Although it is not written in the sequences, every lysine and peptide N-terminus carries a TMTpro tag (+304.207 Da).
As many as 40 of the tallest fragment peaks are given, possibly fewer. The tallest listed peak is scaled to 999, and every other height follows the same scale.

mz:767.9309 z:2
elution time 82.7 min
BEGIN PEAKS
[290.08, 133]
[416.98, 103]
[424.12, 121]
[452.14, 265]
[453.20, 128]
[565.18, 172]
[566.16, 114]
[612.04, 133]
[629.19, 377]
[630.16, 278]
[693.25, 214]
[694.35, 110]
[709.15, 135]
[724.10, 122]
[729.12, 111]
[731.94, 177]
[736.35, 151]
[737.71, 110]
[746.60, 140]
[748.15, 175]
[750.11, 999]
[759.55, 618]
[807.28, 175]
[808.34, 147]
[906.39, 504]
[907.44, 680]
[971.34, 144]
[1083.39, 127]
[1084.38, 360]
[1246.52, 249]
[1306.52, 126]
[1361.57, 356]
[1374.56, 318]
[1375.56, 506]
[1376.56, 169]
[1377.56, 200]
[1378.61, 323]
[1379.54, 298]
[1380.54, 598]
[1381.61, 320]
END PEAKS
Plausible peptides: {"FIQNVPLEDR": "99%"}
Formula: C63[13C]7H112N16[15N]2O20
Cleavages seen: 6 of 9
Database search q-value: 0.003
Species: Homo sapiens
Cleavage: one end was not made by the enzyme
Matched peaks: 290.08 [y2], 424.12 [a1], 452.14 [b1], 565.18 [b2], 629.19 [y5], 693.25 [b3], 694.35 [b3 isotope], 807.28 [b4], 906.39 [b5], 1083.39 [y9]

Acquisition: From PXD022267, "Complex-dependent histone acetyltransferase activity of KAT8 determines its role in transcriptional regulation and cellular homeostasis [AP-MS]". Sample origin: Homo sapiens. Recorded for this sample: strain: THP-1; material: cells, anti-FLAG immunoprecipitate; treatment: anti-FLAG pull-down; mixed bait: parental, FLAG-KANSL2, FLAG-KANSL3, FLAG-KAT8. Cleaved with trypsin. Fragmentation by CID; spectra measured on Orbitrap Fusion Lumos. The fragment scans are low resolution (about ±0.5 m/z).